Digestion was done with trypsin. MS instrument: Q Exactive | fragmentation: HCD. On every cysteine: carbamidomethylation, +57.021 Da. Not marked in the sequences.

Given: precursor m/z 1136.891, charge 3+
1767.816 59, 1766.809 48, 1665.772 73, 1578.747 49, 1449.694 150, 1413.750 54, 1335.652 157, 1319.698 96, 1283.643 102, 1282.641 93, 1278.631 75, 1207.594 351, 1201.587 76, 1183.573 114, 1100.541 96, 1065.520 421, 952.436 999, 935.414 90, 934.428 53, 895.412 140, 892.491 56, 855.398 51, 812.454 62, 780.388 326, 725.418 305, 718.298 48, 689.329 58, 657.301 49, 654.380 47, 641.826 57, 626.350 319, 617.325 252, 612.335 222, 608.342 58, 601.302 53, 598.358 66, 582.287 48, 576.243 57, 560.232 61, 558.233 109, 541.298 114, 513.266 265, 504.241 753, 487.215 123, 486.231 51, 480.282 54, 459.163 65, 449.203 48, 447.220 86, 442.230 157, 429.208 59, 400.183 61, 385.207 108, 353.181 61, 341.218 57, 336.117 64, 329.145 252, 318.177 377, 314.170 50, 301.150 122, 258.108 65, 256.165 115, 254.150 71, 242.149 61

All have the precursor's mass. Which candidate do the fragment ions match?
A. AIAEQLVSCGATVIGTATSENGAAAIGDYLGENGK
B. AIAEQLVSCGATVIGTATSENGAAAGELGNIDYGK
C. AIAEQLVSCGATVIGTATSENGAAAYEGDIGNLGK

AIAEQLVSCGATVIGTATSENGAAAIGDYLGENGK, listed as A.

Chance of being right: 0.99
Peak labels: 318.177 (y3); 447.220 (y4); 504.241 (y5); 617.325 (y6); 780.388 (y7); 895.412 (y8); 952.436 (y9); 1065.520 (y10); 1207.594 (y12); 1278.631 (y13); 1335.652 (y14); 1449.694 (y15); 1578.747 (y16); 1665.772 (y17); 1766.809 (y18); 256.165 (b3); 385.207 (b4); 513.266 (b5); 626.350 (b6); 725.418 (b7); 812.454 (b8); 1100.541 (b11); 1201.587 (b12); 1413.750 (b14); 301.150 (y3-NH3); 429.208 (y4-H2O); 486.231 (y5-H2O); 487.215 (y5-NH3); 934.428 (y9-H2O); 935.414 (y9-NH3); 608.342 (b6-H2O); 1183.573 (b12-H2O); 1282.641 (b13-H2O); 598.358 (a6); 242.149 (internal QL); 258.108 (internal EQ); 314.170 (internal IAE); 329.145 (internal AEQ); 336.117 (internal GDY); 341.218 (internal QLV); 442.230 (internal IAEQ); 449.203 (internal IGDY); 1283.643 (b13-H2O isotope); 1767.816 (y18 isotope)